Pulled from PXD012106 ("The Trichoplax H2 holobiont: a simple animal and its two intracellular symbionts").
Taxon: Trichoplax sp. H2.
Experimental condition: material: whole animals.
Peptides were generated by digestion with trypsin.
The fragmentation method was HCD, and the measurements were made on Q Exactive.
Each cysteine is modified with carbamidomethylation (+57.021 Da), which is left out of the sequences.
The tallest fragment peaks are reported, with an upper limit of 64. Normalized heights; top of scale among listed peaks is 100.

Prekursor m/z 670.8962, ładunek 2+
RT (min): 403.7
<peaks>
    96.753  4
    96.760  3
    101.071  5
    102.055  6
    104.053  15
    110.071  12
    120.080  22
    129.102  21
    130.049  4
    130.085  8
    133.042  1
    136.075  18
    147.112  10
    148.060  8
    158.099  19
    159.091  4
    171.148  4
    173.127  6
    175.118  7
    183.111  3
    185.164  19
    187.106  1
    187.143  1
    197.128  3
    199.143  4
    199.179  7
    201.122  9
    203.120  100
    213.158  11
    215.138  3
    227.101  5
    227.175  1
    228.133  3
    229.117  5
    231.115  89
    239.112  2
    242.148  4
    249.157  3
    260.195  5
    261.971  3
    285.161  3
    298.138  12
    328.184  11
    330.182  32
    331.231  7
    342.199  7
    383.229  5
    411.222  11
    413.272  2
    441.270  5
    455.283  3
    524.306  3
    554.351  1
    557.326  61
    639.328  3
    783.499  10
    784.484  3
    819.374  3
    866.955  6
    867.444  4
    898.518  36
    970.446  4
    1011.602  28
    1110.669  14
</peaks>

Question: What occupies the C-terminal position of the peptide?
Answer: Lysine, K.

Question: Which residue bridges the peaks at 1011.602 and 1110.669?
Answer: The spacing comes out at 99.067. That corresponds to valine (V), residue mass 99.068.

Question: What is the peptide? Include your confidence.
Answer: MVVLDLIPEAIK (0.99)

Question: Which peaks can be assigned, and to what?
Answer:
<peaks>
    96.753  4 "none"
    96.760  3 "none"
    101.071  5 "none"
    102.055  6 "imm. E"
    104.053  15 "imm. M"
    110.071  12 "none"
    120.080  22 "none"
    129.102  21 "y1-H2O"
    130.049  4 "none"
    130.085  8 "y1-NH3"
    133.042  1 "none"
    136.075  18 "none"
    147.112  10 "y1"
    148.060  8 "none"
    158.099  19 "none"
    159.091  4 "none"
    171.148  4 "int(VV-CO)"
    173.127  6 "none"
    175.118  7 "none"
    183.111  3 "none"
    185.164  19 "int(VL-CO)"
    187.106  1 "none"
    187.143  1 "none"
    197.128  3 "none"
    199.143  4 "int(VV)"
    199.179  7 "int(LI-CO)"
    201.122  9 "int(LD-CO)"
    203.120  100 "a2"
    213.158  11 "int(VL)"
    215.138  3 "none"
    227.101  5 "int(PE)"
    227.175  1 "int(LI)"
    228.133  3 "none"
    229.117  5 "int(LD)"
    231.115  89 "b2"
    239.112  2 "none"
    242.148  4 "none"
    249.157  3 "none"
    260.195  5 "y2"
    261.971  3 "none"
    285.161  3 "none"
    298.138  12 "int(PEA)"
    328.184  11 "int(VLD)"
    330.182  32 "b3"
    331.231  7 "y3"
    342.199  7 "int(LDL)"
    383.229  5 "none"
    411.222  11 "int(IPEA)"
    413.272  2 "none"
    441.270  5 "int(VLDL)"
    455.283  3 "int(LDLI)"
    524.306  3 "none"
    554.351  1 "none"
    557.326  61 "y5"
    639.328  3 "none"
    783.499  10 "y7"
    784.484  3 "none"
    819.374  3 "none"
    866.955  6 "none"
    867.444  4 "none"
    898.518  36 "y8"
    970.446  4 "none"
    1011.602  28 "y9"
    1110.669  14 "y10"
</peaks>

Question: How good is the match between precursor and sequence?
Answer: The calculated m/z comes out at 670.8965, for an error of -0.5 ppm.

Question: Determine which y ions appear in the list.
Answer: y1, y2, y3, y5, y7, y8, y9 and y10.